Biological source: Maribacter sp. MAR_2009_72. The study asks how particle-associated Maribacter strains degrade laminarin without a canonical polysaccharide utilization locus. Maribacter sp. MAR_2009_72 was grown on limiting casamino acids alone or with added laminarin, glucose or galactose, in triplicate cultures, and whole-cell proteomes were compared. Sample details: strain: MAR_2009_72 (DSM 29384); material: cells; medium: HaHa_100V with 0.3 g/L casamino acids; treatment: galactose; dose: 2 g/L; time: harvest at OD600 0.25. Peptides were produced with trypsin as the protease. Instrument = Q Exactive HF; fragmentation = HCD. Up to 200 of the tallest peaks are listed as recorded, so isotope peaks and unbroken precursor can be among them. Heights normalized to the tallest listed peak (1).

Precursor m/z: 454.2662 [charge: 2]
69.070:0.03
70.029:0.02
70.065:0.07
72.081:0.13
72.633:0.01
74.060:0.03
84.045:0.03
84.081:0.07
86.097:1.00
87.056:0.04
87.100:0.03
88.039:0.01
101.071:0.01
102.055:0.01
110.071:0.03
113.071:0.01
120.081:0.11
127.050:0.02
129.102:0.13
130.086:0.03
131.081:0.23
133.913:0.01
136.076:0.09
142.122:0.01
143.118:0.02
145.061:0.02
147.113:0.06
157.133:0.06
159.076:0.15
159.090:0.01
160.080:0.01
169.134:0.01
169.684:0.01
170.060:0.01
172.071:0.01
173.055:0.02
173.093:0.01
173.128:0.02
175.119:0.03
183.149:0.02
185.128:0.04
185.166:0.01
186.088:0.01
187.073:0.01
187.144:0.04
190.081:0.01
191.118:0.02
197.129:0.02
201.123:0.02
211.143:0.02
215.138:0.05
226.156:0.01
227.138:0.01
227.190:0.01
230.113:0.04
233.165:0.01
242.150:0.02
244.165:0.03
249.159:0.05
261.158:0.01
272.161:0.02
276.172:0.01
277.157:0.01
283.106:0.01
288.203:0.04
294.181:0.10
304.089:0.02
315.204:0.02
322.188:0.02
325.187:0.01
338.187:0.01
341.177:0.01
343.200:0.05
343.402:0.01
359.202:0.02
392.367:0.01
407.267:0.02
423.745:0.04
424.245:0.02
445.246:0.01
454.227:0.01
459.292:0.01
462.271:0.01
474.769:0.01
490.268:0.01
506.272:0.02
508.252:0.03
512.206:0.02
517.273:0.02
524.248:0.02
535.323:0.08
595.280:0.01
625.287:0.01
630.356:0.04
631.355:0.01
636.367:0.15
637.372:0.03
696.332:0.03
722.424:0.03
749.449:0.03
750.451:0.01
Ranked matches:
1. SAITGAIFK | 0.99
Elemental formula: C42H70N10O12 | Monoisotopic mass: 906.5175 Da | Bonds covered: 6 of 8 | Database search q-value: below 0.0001 | Observed mass: 906.518 Da | Stretches of unproven order: S1-A2, G5-A6
What each peak is:
74.060,immonium T
84.081,immonium K-17
86.097,immonium L/I
87.100,immonium L/I isotope
120.081,immonium F
129.102,y1-18
130.086,y1-17
131.081,a2
147.113,y1
157.133,internal AI-28
159.076,b2
160.080,b2 isotope
185.128,internal AI
187.144,internal IT-28
197.129,internal IT-18
215.138,internal IT
230.113,internal TGA
233.165,internal IF-28
242.150,internal GAI
244.165,a3
261.158,internal IF
272.161,b3
276.172,y2-18
277.157,y2-17
294.181,y2
343.200,internal AITG
407.267,y3
535.323,y5
636.367,y6
637.372,y6 isotope
749.449,y7
750.451,y7 isotope